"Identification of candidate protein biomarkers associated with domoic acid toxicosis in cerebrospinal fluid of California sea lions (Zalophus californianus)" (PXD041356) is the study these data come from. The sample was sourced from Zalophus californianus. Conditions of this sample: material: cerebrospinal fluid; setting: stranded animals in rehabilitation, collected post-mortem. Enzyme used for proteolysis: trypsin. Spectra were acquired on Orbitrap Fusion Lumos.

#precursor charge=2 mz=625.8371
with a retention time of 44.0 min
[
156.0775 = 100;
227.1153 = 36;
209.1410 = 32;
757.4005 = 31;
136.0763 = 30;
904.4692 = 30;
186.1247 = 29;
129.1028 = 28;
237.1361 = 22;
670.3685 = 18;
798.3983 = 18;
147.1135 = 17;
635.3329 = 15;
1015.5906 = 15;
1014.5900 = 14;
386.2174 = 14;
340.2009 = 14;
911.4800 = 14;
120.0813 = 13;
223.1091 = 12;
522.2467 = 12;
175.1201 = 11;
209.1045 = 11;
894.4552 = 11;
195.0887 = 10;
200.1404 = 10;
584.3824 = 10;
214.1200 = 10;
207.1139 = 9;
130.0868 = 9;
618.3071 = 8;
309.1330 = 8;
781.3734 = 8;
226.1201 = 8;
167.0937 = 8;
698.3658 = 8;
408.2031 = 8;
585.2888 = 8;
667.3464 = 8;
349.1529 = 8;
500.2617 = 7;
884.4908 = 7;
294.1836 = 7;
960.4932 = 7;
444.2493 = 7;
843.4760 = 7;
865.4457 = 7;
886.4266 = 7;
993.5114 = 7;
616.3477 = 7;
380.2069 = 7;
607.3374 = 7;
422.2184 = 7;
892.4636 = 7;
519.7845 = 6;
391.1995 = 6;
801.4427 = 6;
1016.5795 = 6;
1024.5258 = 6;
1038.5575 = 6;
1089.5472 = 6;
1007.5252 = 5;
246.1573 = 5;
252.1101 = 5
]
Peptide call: NVGHNIYILAH, confident
Modified residues: none
Formula: C57H87N17O15
Theoretical neutral mass: 1249.6568 Da
Mass error: +2.3 ppm
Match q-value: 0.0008
Organism: Zalophus californianus
Termini: one end was not made by the enzyme
Order not fixed by the main ion series: N1-V2, G3-H4
Annotation: 136.0763 = immonium Y, 156.0775 = y1, 186.1247 = a2, 209.1045 = y2-H2O, 214.1200 = b2, 227.1153 = y2, 309.1330 = internal-GHN, 340.2009 = y3, 380.2069 = a4, 391.1995 = internal-NIY, 408.2031 = b4, 422.2184 = internal-GHNI, 522.2467 = b5, 607.3374 = a6, 616.3477 = y5, 618.3071 = b6-NH3, 635.3329 = b6, 781.3734 = b7-NH3, 798.3983 = b7, 843.4760 = y7, 894.4552 = b8-NH3, 911.4800 = b8, 1007.5252 = b9-NH3